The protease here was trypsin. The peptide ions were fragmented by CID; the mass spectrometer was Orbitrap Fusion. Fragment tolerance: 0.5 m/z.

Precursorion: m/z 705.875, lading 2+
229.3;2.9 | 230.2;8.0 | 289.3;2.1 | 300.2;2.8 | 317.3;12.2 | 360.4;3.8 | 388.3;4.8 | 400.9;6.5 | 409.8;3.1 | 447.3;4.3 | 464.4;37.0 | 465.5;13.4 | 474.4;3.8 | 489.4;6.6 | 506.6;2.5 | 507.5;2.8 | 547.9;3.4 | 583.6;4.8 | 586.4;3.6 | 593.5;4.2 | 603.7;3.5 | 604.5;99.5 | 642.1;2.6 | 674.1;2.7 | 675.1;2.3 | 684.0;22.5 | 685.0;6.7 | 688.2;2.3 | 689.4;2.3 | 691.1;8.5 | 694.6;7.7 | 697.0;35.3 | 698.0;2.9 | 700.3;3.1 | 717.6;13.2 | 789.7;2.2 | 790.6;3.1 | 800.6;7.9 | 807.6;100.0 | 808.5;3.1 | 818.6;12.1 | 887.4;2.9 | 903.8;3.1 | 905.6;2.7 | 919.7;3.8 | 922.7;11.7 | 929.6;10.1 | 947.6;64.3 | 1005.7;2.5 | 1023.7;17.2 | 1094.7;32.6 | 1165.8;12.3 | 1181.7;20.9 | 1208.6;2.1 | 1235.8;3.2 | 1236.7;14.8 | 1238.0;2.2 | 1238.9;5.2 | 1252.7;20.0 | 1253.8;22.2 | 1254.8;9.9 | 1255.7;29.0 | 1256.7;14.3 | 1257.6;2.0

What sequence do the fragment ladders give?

The precursor ion (m/z 705.875, charge 2+) has a neutral mass of 1409.735 Da.

y series (read from the C-terminus; start 19.018, water plus a proton):
y 464.4: +445.4 = residues left unassigned
y 593.5: +129.1 = E
y 694.6: +101.1 = T
y 807.6: +113.0 = L/I
y 922.7: +115.1 = D
y 1023.7: +101.0 = T
y 1094.7: +71.0 = A
Delta mass, final y ion to intact peptide (MH+): 316.0 = S with the terminal +229.16

b series, N-terminal residue first, counted from a proton (1.007):
b2 388.3: +387.3 = maybe A + S, or G + T, after taking off the terminal +229.16; order not shown
b3 489.4: +101.1 = T
b4 604.5: +115.1 = D
b5 717.6: +113.1 = L/I
b6 818.6: +101.0 = T
b7 947.6: +129.0 = E
b9 1165.8: +218.2 = maybe A + F, or A + M(+15.99), or M + S; order not shown
b10 1236.7: +70.9 = A
The gap from the last b ion to the whole peptide (MH+, less water) is 156.0, which corresponds to R

That gives [TMT6plex]-SATDLTE[gap 218.2]AR; these steps do not settle the rest. Read L as L or I.

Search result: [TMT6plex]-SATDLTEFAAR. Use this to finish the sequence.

- FA: calculated 218.106, observed 218.2
Whole peptide: calculated 1409.735 Da, measured 1409.735.

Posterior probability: 0.99
Peak identities: 807.6 is y7; 604.5 is b4; 947.6 is b7; 464.4 is y4; 697.0 is precursor-H2O++; 1094.7 is y10; 1023.7 is y9; 1236.7 is b10; 465.5 is y4 13C; 717.6 is b5; 1165.8 is b9; 317.3 is y3 or b1; 818.6 is b6; 922.7 is y8; 929.6 is b7-H2O; 800.6 is b6-H2O; 694.6 is y6; 489.4 is b3; 388.3 is b2; 593.5 is y5; 360.4 is a2; 919.7 is a7; 586.4 is b4-H2O; 547.9 is y10++; 808.5 is y7 13C; 229.3 is y2-NH3; 300.2 is y3-NH3; 905.6 is y8-NH3; 1005.7 is y9-H2O; 289.3 is a1